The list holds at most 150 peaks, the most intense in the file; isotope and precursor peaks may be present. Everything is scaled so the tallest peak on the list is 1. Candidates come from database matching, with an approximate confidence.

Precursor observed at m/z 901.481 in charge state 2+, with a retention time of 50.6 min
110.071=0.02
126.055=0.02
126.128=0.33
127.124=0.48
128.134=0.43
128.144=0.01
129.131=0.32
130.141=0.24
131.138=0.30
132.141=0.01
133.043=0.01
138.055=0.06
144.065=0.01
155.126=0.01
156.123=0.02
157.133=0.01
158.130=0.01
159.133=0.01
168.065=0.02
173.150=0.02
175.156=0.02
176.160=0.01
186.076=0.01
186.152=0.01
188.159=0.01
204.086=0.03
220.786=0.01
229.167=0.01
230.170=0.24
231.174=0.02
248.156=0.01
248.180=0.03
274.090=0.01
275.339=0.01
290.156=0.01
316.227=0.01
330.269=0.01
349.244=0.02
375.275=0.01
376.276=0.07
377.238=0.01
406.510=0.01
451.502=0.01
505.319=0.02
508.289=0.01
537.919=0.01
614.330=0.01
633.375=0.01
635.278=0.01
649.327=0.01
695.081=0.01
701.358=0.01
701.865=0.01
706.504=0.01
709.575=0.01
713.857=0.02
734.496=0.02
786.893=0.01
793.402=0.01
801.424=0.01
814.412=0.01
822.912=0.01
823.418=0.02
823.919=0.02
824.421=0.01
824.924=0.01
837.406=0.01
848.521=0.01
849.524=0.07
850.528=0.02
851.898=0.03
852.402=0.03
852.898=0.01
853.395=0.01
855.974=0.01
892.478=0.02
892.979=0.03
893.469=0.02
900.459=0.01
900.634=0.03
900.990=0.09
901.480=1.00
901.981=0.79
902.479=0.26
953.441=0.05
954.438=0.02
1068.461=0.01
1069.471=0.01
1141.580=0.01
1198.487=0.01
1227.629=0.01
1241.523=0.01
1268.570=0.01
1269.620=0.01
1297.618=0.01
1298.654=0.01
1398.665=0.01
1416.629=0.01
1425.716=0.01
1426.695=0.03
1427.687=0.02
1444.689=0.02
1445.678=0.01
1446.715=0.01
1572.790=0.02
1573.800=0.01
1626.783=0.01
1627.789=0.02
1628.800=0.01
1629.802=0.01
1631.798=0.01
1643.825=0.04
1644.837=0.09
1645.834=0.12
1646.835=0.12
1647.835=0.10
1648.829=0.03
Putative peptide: [TMT6plex]-FK[TMT6plex]DC[Carbamidomethyl]C[Carbamidomethyl]QEK[TMT6plex], probability 99%
Chemical formula: C69[13C]12H131N16[15N]3O22S2 | Monoisotopic mass: 1800.9471 Da | Cleavages seen: 7 of 7 | Precursor neutral mass: 1800.947 Da
Annotated peaks: 126.128 is reporter ion | 127.124 is reporter ion | 128.134 is reporter ion | 129.131 is reporter ion | 130.141 is reporter ion | 131.138 is reporter ion | 132.141 is reporter ion isotope | 133.043 is immonium C(cam) | 230.170 is cleaved tag | 231.174 is cleaved tag isotope | 349.244 is a1 | 376.276 is y1 | 377.238 is b1 | 505.319 is y2 | 633.375 is y3 | 649.327 is b6++ | 706.504 is a2 | 713.857 is b7++ | 734.496 is b2 | 793.402 is y4 | 849.524 is b3 | 850.528 is b3 isotope | 892.478 is prec-H2O++ | 892.979 is prec-NH3++ | 901.480 is prec++ | 901.981 is prec++ isotope | 902.479 is prec++ 2nd isotope | 953.441 is y5 | 954.438 is y5 isotope | 1068.461 is y6 | 1069.471 is y6 isotope | 1297.618 is b6 | 1425.716 is y7 | 1426.695 is b7 | 1427.687 is b7 isotope

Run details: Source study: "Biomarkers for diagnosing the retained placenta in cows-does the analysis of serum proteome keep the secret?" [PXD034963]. This sample is of Bos taurus origin. Experimental condition: material: serum; time: 12-24 h after calving; mixed groups: retained placenta and physiologic puerperium samples plus pooled internal standard. Protein digestion was performed with trypsin. Instrument of acquisition: Q Exactive.